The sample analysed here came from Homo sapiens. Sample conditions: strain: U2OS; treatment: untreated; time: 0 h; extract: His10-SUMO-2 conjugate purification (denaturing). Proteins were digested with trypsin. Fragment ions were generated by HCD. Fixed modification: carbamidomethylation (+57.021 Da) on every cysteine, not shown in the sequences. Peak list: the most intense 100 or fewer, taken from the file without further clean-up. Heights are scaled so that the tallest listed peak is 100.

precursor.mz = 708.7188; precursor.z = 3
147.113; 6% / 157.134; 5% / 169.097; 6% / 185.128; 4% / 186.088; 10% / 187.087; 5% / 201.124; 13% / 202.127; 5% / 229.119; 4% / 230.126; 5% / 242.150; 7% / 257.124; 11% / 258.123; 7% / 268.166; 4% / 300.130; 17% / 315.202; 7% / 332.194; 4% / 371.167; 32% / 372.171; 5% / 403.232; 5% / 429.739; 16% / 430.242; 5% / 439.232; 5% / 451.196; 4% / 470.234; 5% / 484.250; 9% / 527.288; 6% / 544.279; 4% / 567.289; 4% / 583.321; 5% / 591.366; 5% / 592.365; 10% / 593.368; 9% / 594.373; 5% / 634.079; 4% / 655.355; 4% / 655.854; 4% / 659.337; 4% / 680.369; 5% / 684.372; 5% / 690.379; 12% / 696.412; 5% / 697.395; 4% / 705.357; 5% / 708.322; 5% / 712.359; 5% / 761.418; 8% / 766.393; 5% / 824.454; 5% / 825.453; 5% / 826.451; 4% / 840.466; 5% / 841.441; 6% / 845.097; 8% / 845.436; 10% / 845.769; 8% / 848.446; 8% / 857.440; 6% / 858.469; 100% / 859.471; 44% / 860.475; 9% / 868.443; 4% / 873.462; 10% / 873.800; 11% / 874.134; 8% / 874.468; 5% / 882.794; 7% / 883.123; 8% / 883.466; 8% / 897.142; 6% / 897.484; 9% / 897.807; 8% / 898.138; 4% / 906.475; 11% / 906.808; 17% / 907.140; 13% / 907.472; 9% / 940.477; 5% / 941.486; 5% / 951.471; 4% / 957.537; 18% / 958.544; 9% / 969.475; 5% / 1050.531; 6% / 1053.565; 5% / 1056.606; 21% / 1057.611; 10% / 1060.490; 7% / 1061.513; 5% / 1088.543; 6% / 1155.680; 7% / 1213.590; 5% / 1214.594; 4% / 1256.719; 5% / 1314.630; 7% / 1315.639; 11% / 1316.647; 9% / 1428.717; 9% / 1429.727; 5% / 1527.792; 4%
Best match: (+43.01)-AANAIQQQTVVVPASSLANAK
Assignment confidence: 99%
Theoretical neutral mass: 2123.1335 Da; Precursor error: +0.5 ppm; Backbone bonds with an ion: 14 of 20; Protein match: Zinc finger protein 532 (ZNF532, Q9HCE3); Residues: 496-516; Precursor neutral mass: 2123.135 Da; Stretches of unproven order: A1-A2, S15-L17, N19-A20
Marked peaks: {"147.11": "y1", "157.13": "int AI-28", "169.10": "int PA", "185.13": "int AI", "186.09": "b2", "201.12": "y2-17", "242.15": "int IQ", "257.12": "int QQ", "268.17": "int VPA", "300.13": "b3", "332.19": "y3", "371.17": "b4", "372.17": "b4 13C", "403.23": "y4", "429.74": "y9(2+)", "430.24": "y9(2+) 13C", "484.25": "b5", "690.38": "y7", "761.42": "y8", "840.47": "y9-18", "841.44": "y9-17", "858.47": "y9", "859.47": "y9 13C", "860.48": "y9 13C2", "941.49": "a9", "951.47": "b9-18", "957.54": "y10", "958.54": "y10 13C", "969.48": "b9", "1050.53": "b10-18", "1056.61": "y11", "1057.61": "y11 13C", "1155.68": "y12", "1256.72": "y13"}